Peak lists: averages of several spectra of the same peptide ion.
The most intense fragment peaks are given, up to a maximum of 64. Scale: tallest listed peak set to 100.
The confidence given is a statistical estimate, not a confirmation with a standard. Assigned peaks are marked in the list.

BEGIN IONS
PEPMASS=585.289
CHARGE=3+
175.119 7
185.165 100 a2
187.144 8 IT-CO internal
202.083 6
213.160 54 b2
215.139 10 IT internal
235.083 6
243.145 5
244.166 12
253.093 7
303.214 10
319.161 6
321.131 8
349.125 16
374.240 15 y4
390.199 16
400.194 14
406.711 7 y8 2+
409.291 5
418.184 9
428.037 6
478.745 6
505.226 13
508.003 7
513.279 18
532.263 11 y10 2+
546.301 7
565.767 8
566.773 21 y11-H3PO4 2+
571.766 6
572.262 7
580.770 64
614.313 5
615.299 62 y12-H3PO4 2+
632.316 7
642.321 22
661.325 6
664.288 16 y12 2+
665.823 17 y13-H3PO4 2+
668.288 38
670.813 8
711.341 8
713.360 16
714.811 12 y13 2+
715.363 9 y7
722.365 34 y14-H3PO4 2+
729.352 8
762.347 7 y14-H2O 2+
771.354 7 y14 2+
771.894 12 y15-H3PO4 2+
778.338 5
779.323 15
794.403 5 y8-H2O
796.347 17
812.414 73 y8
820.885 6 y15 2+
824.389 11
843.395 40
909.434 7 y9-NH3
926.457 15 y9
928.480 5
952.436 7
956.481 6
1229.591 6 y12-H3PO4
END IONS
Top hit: IVITPS(ph)HNPPEDGGIK (confident)
Calculated monoisotopic mass: 1752.8448 Da | Explained intensity: 51% | From protein: Phosphoglucomutase (pgm, P36938) | Protein positions: 141-156 | Residues the ladder does not order: P5-S6, P10-D12, G13-K16

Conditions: Source organism: Escherichia coli. Peptide fragmentation: HCD.